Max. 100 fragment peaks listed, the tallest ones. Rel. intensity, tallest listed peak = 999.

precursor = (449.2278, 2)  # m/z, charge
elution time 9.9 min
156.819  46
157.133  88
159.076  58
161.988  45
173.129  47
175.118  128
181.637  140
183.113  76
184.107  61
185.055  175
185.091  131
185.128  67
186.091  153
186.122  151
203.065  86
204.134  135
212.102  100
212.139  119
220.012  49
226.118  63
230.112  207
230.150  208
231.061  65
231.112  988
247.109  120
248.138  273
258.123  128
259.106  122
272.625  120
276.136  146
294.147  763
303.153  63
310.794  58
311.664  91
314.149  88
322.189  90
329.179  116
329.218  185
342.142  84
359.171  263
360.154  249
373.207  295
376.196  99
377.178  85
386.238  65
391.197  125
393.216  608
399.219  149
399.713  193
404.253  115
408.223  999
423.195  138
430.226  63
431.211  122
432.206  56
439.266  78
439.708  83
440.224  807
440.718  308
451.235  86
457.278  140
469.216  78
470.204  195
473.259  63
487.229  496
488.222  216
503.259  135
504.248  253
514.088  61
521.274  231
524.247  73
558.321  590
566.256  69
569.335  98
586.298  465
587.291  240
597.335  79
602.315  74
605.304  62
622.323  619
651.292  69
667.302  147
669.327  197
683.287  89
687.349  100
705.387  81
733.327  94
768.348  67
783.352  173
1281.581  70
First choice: QFTQVM[Oxidation]K, probability 95%
Calculated mass: 896.4426 Da | Precursor mass error: -1.7 ppm | Bonds covered: 4 of 6 | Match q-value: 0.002 | Protein: Syntaxin PEP12 (PEP12, P32854) | Neutral mass: 896.441 Da
Fragment matches: {"212.102": "int(TQ-H2O)", "230.112": "int(TQ)", "230.150": "y2-CH4SO+", "247.109": "int(VM[Oxidation])", "248.138": "a2+", "258.123": "b2-H2O+", "259.106": "b2-NH3+", "276.136": "b2+", "294.147": "y2+", "303.153": "y5-NH3++", "311.664": "y5++", "329.179": "int(TQV)", "329.218": "y3-CH4SO+", "359.171": "b3-H2O+", "360.154": "b3-NH3+", "377.178": "b3+", "393.216": "y3+", "440.224": "precursor-H2O++", "440.718": "precursor-NH3++", "457.278": "y4-CH4SO+", "487.229": "b4-H2O+", "504.248": "y4-NH3+", "521.274": "y4+", "558.321": "y5-CH4SO+", "586.298": "b5-H2O+", "622.323": "y5+", "687.349": "b6-CH4SO+", "705.387": "y6-CH4SO+", "733.327": "b6-H2O+"}

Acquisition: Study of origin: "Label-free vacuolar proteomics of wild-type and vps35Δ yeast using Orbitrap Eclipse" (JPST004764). Taxonomy: Saccharomyces cerevisiae. Conditions of this sample: strain: BY4741; material: isolated vacuoles; genotype: vps35 deletion; time: stationary phase. The enzyme used for digestion was trypsin. The fragmentation method was HCD, and the measurements were made on Orbitrap Eclipse.